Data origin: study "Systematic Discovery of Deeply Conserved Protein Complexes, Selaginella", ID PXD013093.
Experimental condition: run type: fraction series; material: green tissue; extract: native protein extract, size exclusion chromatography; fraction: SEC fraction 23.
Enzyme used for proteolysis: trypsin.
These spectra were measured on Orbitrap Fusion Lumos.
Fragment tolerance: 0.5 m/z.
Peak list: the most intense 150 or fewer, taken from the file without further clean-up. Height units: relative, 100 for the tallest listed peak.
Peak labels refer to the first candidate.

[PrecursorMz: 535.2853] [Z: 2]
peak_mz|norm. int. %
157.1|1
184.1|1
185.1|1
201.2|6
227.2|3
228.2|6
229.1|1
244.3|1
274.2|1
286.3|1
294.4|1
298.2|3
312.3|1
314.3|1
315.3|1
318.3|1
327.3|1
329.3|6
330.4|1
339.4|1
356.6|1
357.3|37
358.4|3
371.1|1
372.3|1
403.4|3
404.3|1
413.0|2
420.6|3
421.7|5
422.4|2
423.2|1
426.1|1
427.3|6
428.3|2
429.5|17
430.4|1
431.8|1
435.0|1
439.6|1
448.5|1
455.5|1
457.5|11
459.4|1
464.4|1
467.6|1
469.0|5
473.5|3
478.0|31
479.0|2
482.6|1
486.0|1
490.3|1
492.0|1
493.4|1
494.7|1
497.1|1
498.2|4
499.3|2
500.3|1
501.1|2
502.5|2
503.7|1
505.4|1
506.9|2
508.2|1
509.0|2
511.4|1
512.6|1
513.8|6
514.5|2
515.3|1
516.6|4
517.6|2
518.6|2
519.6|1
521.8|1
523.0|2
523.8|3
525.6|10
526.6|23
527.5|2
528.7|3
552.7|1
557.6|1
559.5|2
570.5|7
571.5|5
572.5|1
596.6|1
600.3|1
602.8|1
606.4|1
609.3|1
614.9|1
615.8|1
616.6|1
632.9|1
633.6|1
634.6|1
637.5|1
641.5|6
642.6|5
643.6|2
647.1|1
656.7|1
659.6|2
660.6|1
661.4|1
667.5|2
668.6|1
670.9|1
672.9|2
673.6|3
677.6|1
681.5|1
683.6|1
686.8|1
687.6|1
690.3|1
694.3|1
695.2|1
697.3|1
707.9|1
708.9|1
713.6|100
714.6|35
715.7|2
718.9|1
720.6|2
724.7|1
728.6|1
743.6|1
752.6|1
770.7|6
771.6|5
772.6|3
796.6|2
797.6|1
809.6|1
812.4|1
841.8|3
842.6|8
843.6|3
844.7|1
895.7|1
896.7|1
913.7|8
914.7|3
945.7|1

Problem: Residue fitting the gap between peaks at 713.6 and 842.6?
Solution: The gap is 129.0, which matches glutamate (E), residue mass 129.0.

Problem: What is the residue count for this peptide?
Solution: 11 residues.

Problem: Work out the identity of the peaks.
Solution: 403.4: y3 +EVR | 502.5: y4 +V | 713.6: y7 +PGG | 842.6: y8 +E | 913.7: y9 +A | 457.5: y9++ | 357.3: b4 | 667.5: b8 | 329.3: a4 | 526.6: p-H2O++ | 358.4: b4 iso1 | 404.3: y3 iso1 | 668.6: b8 iso1 | 714.6: y7 iso1 | 843.6: y8 iso1 | 914.7: y9 iso1

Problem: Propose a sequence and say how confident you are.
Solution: GVAEPGGVEVR
How sure: 99%

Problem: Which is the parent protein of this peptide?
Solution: Rubisco LSMT substrate-binding domain-containing protein (SELMODRAFT_119151, D8SL31), residues 5 to 15 (shared; other genes: 1).

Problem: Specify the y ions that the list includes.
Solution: y3, y4, y7, y8 and y9.

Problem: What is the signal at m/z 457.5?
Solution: The ion y9++ gives the peak at m/z 457.5; it corresponds to the last 9 residues (AEPGGVEVR), charge 2+.

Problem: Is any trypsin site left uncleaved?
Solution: There are none.